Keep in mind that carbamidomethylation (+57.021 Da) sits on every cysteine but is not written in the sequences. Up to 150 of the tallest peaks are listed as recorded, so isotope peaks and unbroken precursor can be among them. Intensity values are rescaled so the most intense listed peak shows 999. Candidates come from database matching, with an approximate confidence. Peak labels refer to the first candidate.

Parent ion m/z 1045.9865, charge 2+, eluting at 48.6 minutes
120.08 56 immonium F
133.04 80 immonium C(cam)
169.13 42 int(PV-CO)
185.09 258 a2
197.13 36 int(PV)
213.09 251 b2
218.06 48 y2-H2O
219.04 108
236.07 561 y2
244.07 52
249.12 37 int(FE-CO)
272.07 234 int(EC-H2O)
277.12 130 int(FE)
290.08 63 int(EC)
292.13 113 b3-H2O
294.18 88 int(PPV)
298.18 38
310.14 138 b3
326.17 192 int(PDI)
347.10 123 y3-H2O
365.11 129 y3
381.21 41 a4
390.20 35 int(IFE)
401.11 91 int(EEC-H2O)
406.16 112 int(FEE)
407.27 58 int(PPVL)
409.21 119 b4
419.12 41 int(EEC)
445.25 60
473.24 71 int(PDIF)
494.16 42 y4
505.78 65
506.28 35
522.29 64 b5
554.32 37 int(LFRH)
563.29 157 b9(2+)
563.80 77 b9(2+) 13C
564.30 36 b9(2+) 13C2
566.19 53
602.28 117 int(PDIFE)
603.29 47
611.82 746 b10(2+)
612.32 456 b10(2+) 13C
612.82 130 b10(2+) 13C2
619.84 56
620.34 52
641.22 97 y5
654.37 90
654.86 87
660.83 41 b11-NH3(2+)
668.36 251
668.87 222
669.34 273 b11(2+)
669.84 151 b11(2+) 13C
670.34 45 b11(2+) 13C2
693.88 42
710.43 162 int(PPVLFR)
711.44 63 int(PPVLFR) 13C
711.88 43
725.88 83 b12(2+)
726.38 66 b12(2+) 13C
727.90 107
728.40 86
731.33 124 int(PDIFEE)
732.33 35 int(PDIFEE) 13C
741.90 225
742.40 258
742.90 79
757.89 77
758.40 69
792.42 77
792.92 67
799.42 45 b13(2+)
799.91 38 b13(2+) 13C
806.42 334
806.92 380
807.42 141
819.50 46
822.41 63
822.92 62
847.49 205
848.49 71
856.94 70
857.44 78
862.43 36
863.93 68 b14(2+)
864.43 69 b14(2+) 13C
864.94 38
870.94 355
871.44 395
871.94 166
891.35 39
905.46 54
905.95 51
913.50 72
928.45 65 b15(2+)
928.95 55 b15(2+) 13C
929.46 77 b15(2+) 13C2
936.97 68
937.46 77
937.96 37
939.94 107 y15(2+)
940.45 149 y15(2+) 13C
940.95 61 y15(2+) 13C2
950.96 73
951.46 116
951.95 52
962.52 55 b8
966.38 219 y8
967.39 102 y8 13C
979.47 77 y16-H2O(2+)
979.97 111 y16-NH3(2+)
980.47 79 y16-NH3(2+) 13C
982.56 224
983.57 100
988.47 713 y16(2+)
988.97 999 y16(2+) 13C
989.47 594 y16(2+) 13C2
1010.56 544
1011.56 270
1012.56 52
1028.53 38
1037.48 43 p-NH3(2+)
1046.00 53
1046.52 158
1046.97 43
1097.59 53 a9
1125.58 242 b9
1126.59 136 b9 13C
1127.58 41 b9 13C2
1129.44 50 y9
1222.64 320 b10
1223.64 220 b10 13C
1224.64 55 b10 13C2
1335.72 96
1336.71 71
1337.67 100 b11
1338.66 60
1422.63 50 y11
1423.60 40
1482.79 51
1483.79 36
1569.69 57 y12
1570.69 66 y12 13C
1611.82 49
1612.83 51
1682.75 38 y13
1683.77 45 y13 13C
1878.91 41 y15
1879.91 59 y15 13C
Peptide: DPPVLFRHYPDIFEECG
Reliability: almost certain
PTMs: only the fixed ones
Chemical formula: C96H135N23O28S
Calculated mass: 2089.9568 Da
Precursor error: +0.8 ppm
Share of listed intensity explained: 61%
Cleavages seen: 14 of 16
Observed mass: 2089.958 Da

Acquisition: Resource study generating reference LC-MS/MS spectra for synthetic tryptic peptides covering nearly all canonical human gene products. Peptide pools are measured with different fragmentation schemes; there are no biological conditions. Sample conditions: run type: standard. Fragmentation was carried out by HCD. Material: synthetic peptides.